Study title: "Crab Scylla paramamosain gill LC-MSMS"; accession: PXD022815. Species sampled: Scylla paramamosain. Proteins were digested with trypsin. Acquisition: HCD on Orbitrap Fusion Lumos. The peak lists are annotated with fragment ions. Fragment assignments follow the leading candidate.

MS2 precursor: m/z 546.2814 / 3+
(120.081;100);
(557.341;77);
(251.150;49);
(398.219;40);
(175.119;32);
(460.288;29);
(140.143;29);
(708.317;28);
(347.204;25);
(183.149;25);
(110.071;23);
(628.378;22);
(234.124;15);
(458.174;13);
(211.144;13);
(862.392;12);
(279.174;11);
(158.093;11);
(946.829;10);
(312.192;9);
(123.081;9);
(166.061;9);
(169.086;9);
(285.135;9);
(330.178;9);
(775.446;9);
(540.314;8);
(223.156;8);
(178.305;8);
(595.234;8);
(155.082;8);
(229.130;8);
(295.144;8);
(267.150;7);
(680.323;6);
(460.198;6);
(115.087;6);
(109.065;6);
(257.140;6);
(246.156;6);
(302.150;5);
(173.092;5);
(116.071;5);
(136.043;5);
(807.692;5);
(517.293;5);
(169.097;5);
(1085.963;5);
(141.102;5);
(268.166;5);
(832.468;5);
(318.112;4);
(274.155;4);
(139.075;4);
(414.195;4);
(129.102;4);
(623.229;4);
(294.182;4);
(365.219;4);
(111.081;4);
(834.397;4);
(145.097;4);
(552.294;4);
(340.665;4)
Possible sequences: unidentified